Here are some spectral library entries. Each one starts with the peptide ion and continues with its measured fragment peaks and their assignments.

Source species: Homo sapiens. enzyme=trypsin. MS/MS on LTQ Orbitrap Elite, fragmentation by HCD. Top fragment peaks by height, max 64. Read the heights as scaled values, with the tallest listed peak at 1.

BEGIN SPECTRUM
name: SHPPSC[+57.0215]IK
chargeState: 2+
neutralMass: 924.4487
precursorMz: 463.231
ProductMz,I(rel),Annotation
120.081,0.046,
129.102,0.565,y_1-H2O
130.087,0.071,y_1-NH3
133.043,0.024,immonium C(cam)
136.075,0.037,
147.113,0.098,y_1
150.067,0.020,
152.082,0.070,
159.091,0.021,
166.062,0.083,
167.093,0.104,
175.119,0.068,
178.064,0.036,
179.093,0.065,
180.075,0.025,
195.089,0.123,
195.109,0.026,
197.103,0.232,a_2
204.134,0.023,
207.087,0.063,b_2-H2O
208.072,0.229,
225.098,0.803,b_2
225.127,0.028,
235.118,0.025,HP internal
240.135,0.023,
253.093,0.024,
258.151,0.023,
263.112,0.022,
345.119,0.049,
351.187,0.100,y_6++
363.177,0.027,
367.199,0.021,
398.203,0.026,
415.231,0.072,
419.718,0.025,y_7++
420.222,0.050,
430.206,0.027,
442.179,0.077,PPSC[+57.0215] internal
453.732,0.046,
454.227,0.023,prec-H2O++
478.208,0.026,
507.259,0.045,y_4
508.275,0.023,
509.224,0.021,
527.258,0.083,
555.259,0.070,PPSC[+57.0215]I internal
565.318,0.126,
573.265,0.094,
603.318,0.019,
604.312,0.272,y_5
607.252,0.045,
608.302,0.032,
626.249,0.037,
665.353,0.019,
683.364,0.073,
695.333,0.030,
701.364,1.000,y_6
725.325,0.028,
738.370,0.021,
767.274,0.023,
779.353,0.019,b_7
795.372,0.026,
796.379,0.158,
838.402,0.021,
END SPECTRUM
Posterior probability: 99%

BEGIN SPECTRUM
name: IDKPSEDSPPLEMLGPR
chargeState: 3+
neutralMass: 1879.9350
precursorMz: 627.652
ProductMz,I(rel),Annotation
120.081,0.457,
129.102,0.298,
130.065,0.138,
132.080,0.061,
133.043,0.107,
136.075,0.186,
157.096,0.250,
159.091,0.538,
173.128,0.066,
175.071,0.059,
175.118,0.285,y_1
177.102,0.207,
183.150,0.058,
187.143,0.092,
201.123,0.109,a_2
205.100,0.177,
217.135,0.052,
229.118,0.061,b_2
233.094,0.081,
246.127,0.075,
252.108,0.049,
255.145,0.072,y_2-NH3
272.172,1.000,y_2
329.192,0.133,y_3
360.199,0.202,
361.162,0.081,
390.212,0.198,
429.159,0.086,PSED internal
436.728,0.051,
442.276,0.117,y_4
456.751,0.060,y_8++
470.223,0.050,
473.286,0.055,
485.231,0.053,b_9++
488.206,0.053,
505.226,0.291,
505.778,0.188,
506.250,0.054,
516.190,0.078,PSEDS internal
573.314,0.119,y_5
574.332,0.068,
575.276,0.118,
586.255,0.047,
618.319,0.322,
644.285,0.092,
691.331,0.097,
702.363,0.229,y_6
721.327,0.058,
749.316,0.086,
778.352,0.390,
815.445,0.190,y_7
850.365,0.067,
854.388,0.098,b_8-H2O
855.364,0.070,b_8-NH3
872.398,0.192,b_8
878.363,0.329,
891.431,0.148,
912.496,0.650,y_8
963.449,0.074,
991.455,0.274,
1009.551,0.103,y_9
1076.534,0.050,
1078.447,0.071,
1104.533,0.096,
END SPECTRUM
Posterior probability: 99%